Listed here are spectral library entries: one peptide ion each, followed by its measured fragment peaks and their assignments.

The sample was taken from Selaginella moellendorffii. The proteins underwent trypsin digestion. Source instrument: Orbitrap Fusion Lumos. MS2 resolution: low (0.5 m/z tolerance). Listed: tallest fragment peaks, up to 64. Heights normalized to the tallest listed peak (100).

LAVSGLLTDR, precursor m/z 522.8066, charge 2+
514.58, 100
513.66, 76 [precursor-H2O++]
761.58, 67 [y7]
629.68, 62
674.63, 49 [y6]
860.73, 47 [y8]
799.66, 46
504.45, 37 [y4]
430.92, 35 [y8++]
506.29, 34
505.34, 29
759.57, 27
510.44, 24
762.62, 23 [y7 iso1]
843.56, 21
861.65, 21 [y8 iso1]
391.35, 21 [y3]
895.71, 20
675.52, 19 [y6 iso1]
654.68, 18 [b7]
501.79, 17
670.56, 17
286.24, 17
570.18, 17
507.32, 16
630.56, 14
794.61, 13
596.20, 13
541.48, 13 [b6]
284.31, 12 [b3]
494.34, 11
577.02, 11
499.53, 11
617.52, 11 [y5]
655.54, 11
545.43, 11
503.61, 10
185.16, 10
512.57, 10
668.77, 9
760.78, 9
815.67, 9
511.48, 9
442.47, 9
714.44, 9
816.70, 9
571.57, 8
628.60, 8
844.63, 8
428.40, 8 [b5]
585.89, 8
500.71, 8
509.43, 8
845.56, 8
692.54, 8
303.21, 8
542.53, 7
677.66, 7
676.61, 7
832.73, 7
353.23, 7
470.30, 7
517.29, 7
480.42, 7
Estimated confidence: very strong, 99%

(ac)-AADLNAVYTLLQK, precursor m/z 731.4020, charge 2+
765.60, 100 [y6]
697.50, 88 [b7]
864.73, 75 [y7]
713.63, 73
1056.88, 55
598.42, 55 [b6]
766.74, 52 [y6 iso1]
723.24, 43
722.29, 42 [precursor-H2O++]
602.55, 41 [y5]
1050.76, 41
714.57, 40
860.66, 39 [b8]
807.57, 39
1049.91, 37 [y9]
961.82, 36
719.58, 34
501.49, 33 [y4]
716.71, 33
1057.76, 33
712.78, 33
678.98, 32
698.59, 32 [b7 iso1]
865.80, 32 [y7 iso1]
850.84, 32
628.96, 30
1058.80, 29
476.25, 29
599.48, 28 [b6 iso1]
676.55, 28
718.30, 27
990.85, 27
962.65, 27
787.62, 26
715.86, 25
1188.90, 24
675.28, 24 [y12++]
710.51, 23
863.97, 23
650.35, 23
605.43, 22
603.55, 21 [y5 iso1]
804.92, 21
569.45, 20
610.48, 20
624.77, 20
388.38, 18 [y3]
799.83, 18
656.56, 18
791.64, 17
681.18, 16
708.48, 16
1039.55, 16
1231.90, 16
611.53, 15
687.74, 15
987.69, 15
935.75, 15 [y8]
651.53, 14
861.62, 14 [b8 iso1]
976.48, 14
847.94, 14
413.30, 13 [b4]
699.52, 13
Estimated confidence: very strong, 99%

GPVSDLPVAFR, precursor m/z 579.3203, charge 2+
589.50, 100 [y5]
904.66, 89 [y8]
570.58, 69 [precursor-H2O++]
703.54, 57
931.69, 57
569.50, 53 [b6]
817.62, 42 [y7]
905.62, 42 [y8 iso1]
702.61, 36 [y6]
739.78, 31
590.48, 31 [y5 iso1]
551.30, 22
932.62, 20
504.39, 17
646.44, 17
818.69, 17 [y7 iso1]
816.68, 16
1003.77, 15 [y9]
342.38, 15
288.28, 14
456.34, 14 [b5]
740.68, 14
654.53, 13
567.02, 13
455.47, 12
393.30, 12 [y3]
561.51, 12
704.50, 11
870.69, 10
493.61, 10 [y9-H2O++]
427.45, 10
512.47, 9
564.95, 9
341.27, 8 [b4]
765.54, 8 [b8]
541.37, 8
558.32, 8
494.34, 8
254.18, 8 [b3]
983.74, 8 [b10]
1004.85, 8 [y9 iso1]
618.58, 7
836.66, 7 [b9]
552.42, 7
470.32, 7
566.09, 7
725.08, 7
671.13, 6
537.50, 6
524.45, 6
557.20, 6
538.54, 6
694.80, 6
642.61, 6
403.42, 6
496.59, 6
755.58, 6
438.28, 6 [b5-H2O]
756.79, 5
472.18, 5
523.35, 5
457.35, 5 [b5 iso1]
871.63, 5
492.36, 5 [y4]
Estimated confidence: very strong, 99%